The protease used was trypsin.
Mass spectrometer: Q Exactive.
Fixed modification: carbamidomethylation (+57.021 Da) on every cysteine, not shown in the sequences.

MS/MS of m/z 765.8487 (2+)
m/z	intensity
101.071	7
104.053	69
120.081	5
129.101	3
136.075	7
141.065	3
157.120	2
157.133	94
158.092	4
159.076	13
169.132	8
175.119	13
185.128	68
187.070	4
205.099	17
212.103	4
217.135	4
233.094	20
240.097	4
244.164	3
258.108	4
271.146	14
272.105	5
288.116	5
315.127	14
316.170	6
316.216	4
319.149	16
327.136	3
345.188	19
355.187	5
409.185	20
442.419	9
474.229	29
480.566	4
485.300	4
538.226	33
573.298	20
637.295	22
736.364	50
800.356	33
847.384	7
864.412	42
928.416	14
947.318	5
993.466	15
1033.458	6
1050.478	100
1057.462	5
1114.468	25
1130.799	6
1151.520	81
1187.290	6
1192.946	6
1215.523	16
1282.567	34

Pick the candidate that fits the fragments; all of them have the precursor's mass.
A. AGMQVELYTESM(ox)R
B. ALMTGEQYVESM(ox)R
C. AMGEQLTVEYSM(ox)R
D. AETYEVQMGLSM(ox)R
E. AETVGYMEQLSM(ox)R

B; ALMTGEQYVESM(ox)R.

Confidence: high
Assigned peaks: 175.119 y1+ | 409.185 y3+ | 538.226 y4+ | 637.295 y5+ | 800.356 y6+ | 928.416 y7+ | 1057.462 y8+ | 1114.468 y9+ | 1215.523 y10+ | 185.128 b2+ | 316.170 b3+ | 993.466 b9+ | 158.092 y1-NH3+ | 345.188 y3-CH4SO+ | 474.229 y4-CH4SO+ | 573.298 y5-CH4SO+ | 736.364 y6-CH4SO+ | 864.412 y7-CH4SO+ | 1050.478 y9-CH4SO+ | 1282.567 y11-CH4SO+ | 157.133 a2+ | 141.065 int(TG-H2O) | 159.076 int(TG) | 187.070 int(GE) | 205.099 int(MT-CO) | 233.094 int(MT) | 240.097 int(EQ-H2O) | 258.108 int(EQ) | 288.116 int(TGE) | 315.127 int(GEQ) | 101.071 imm Q | 104.053 imm M | 136.075 imm Y